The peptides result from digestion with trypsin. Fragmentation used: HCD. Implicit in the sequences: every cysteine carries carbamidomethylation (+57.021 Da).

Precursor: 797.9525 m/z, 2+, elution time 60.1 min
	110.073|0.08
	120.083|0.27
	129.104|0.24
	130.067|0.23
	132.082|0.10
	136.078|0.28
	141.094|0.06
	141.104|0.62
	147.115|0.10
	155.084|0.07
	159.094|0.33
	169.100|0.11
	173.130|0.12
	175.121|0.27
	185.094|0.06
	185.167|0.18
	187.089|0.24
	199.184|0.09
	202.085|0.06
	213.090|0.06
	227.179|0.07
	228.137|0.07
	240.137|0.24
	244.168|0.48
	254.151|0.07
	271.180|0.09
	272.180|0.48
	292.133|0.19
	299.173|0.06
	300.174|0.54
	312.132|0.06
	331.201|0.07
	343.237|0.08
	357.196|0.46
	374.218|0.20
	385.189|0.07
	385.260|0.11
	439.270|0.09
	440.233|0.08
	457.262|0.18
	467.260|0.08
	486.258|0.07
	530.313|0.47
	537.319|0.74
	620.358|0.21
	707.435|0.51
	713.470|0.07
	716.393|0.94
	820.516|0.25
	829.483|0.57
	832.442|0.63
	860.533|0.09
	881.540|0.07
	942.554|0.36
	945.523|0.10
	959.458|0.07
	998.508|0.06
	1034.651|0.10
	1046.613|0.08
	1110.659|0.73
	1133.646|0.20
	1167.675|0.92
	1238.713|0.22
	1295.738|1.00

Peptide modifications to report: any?
None to report.

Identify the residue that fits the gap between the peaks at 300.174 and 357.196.
The gap comes to 57.022. The residue that fits is glycine (G), residue mass 57.021.

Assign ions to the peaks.
175.121: y1; 374.218: y4; 530.313: y6; 716.393: y7; 829.483: y8; 942.554: y9; 1110.659: y11; 1167.675: y12; 1238.713: y13; 1295.738: y14; 300.174: b2; 357.196: b3; 272.180: a2; 141.104: int(PA-CO); 155.084: int(GP); 169.100: int(PA); 199.184: int(LL-CO); 227.179: int(LL); 228.137: int(VGA); 299.173: int(VGAA); 159.094: W immonium

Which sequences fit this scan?
LWGAGPALLWGVGAAR
Certainty: 0.99

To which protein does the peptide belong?
ATP-binding cassette sub-family B member 10, mitochondrial (ABCB10, Q9NRK6), residues 51 to 66.

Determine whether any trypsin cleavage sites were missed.
No, none.

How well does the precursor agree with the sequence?
m/z (calc) = 797.9463; error = +7.8 ppm.